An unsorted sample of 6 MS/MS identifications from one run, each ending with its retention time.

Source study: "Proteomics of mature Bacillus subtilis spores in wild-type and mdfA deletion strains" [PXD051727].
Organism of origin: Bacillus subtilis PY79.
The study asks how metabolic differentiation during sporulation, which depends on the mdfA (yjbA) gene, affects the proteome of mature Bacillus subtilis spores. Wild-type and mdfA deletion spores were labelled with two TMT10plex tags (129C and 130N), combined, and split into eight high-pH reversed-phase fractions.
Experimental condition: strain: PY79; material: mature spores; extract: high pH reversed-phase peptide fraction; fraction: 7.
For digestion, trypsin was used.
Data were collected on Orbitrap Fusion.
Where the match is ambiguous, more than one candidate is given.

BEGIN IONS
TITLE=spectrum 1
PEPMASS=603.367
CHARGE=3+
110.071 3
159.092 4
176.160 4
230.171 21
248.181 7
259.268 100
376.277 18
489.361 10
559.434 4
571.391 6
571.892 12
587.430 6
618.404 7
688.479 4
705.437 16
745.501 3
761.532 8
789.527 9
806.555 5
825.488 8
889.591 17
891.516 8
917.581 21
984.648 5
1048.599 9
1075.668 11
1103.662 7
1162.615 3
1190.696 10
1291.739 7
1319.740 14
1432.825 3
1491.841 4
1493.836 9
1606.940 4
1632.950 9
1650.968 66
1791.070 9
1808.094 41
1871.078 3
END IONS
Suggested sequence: (+229.16)-K(+229.16)TTQWSEIK(+229.16) [99%]
Explained peaks: imm W (159.09), tag ion (230.17), y1 (376.28), y2 (489.36), a1 (559.43), b1 (587.43), y3 (618.40), b2 (688.48), y4 (705.44), a3 (761.53), b3 (789.53), a4 (889.59), y5 (891.52), b4 (917.58), a5 (1075.67), b5 (1103.66), b6 (1190.70), a7 (1291.74), b7 (1319.74), b8 (1432.83), prec (1808.09)
RT: 46.6 min

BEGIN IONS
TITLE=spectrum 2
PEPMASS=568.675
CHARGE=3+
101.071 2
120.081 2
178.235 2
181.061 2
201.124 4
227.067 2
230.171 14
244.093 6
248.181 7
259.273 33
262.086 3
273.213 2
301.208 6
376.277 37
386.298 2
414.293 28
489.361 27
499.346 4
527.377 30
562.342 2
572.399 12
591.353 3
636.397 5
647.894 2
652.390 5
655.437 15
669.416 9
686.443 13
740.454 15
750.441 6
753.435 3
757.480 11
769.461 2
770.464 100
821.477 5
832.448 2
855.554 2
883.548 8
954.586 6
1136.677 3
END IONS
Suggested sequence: (+229.16)-ALIQDIANM(+15.99)LK(+229.16) [99%]
Explained peaks: imm Q (101.07), tag ion (230.17), internal-QD (244.09), internal-NM(+15.99) (262.09), a1 (273.21), b1 (301.21), y1 (376.28), a2 (386.30), b2 (414.29), y2 (489.36), b3 (527.38), y3-CH4SO (572.40), y3 (636.40), b4 (655.44), y4-CH4SO (686.44), y4 (750.44), b5-NH3 (753.44), y5-CH4SO (757.48), b5 (770.46), y5 (821.48), a6 (855.55), b6 (883.55), b7 (954.59)
RT: 93.1 min

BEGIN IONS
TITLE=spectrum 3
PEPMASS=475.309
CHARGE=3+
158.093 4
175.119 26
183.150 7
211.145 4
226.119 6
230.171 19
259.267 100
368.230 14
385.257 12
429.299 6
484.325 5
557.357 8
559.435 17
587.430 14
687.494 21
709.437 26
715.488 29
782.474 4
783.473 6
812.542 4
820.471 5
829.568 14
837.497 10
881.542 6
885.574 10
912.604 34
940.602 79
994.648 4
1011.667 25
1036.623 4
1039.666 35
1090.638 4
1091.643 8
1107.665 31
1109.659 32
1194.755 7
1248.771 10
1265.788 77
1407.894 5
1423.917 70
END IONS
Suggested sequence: (+229.16)-K(+229.16)QPQVPIR [99%]
Explained peaks: y1-NH3 (158.09), y1 (175.12), tag ion (230.17), y3-NH3 (368.23), y3 (385.26), y4 (484.33), a1 (559.44), b1 (587.43), a2 (687.49), y6 (709.44), b2 (715.49), b3 (812.54), y7-NH3 (820.47), y7 (837.50), a4 (912.60), b4 (940.60), b5 (1039.67), prec (1423.92)
RT: 33.9 min

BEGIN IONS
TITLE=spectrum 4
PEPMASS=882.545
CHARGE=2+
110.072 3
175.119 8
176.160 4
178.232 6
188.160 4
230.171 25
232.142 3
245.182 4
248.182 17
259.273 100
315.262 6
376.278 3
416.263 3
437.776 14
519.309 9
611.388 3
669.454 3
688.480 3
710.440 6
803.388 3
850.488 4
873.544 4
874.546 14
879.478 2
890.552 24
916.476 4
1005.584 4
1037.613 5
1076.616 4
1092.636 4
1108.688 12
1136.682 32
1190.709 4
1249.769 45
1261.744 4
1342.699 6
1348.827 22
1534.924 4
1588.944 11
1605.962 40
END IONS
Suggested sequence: (+229.16)-TK(+229.16)ADYVLVAIGR [99%]
Explained peaks: y1 (175.12), tag ion (230.17), y2 (232.14), y4 (416.26), y6-NH3 (611.39), b2 (688.48), b9 2+ (710.44), prec-H2O 2+ (873.54), b4 (874.55), y8 (890.55), y9 (1005.58), b5 (1037.61), y10 (1076.62), a6 (1108.69), b6 (1136.68), b7 (1249.77), b8 (1348.83)
RT: 67.9 min

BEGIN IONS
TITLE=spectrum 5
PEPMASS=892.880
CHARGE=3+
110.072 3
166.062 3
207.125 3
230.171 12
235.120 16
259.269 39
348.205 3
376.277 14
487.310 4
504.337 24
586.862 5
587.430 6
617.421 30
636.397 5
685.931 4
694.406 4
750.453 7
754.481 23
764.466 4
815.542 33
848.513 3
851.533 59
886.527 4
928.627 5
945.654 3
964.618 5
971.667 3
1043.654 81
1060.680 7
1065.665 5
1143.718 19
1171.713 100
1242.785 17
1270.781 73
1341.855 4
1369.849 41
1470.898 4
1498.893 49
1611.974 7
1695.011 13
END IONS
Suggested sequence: (+229.16)-K(+229.16)LDLDQVVELTLPHLQK(+229.16) [99%]
Explained peaks: imm H (110.07), internal-PH-CO (207.13), tag ion (230.17), internal-PH (235.12), internal-LPH (348.21), y1 (376.28), y2-NH3 (487.31), y2 (504.34), b1 (587.43), y3 (617.42), y4 (754.48), b3 (815.54), y5 (851.53), b4 (928.63), y6 (964.62), b5 (1043.65), y7 (1065.67), a6 (1143.72), b6 (1171.71), a7 (1242.79), b7 (1270.78), a8 (1341.86), b8 (1369.85), a9 (1470.90), b9 (1498.89), b10 (1611.97), b11-H2O (1695.01)
RT: 97.8 min

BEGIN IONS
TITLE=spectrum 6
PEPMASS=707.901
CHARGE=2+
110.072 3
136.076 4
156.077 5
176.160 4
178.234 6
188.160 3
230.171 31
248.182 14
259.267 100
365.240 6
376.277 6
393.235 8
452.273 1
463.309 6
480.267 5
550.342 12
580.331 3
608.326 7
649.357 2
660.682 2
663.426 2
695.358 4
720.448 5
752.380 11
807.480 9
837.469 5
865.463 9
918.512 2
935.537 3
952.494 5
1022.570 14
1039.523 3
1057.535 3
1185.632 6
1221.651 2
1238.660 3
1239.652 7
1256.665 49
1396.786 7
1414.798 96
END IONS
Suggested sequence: (+229.16)-YSQSGISSK(+229.16) [99%]
Explained peaks: imm Y (136.08), tag ion (230.17), a1 (365.24), y1 (376.28), b1 (393.24), a2 (452.27), y2 (463.31), b2 (480.27), y3 (550.34), a3 (580.33), b3 (608.33), y4 (663.43), b4 (695.36), y5 (720.45), b5 (752.38), y6 (807.48), a6 (837.47), b6 (865.46), y7-NH3 (918.51), y7 (935.54), b7 (952.49), y8 (1022.57), b8 (1039.52), prec (1414.80)
RT: 32.0 min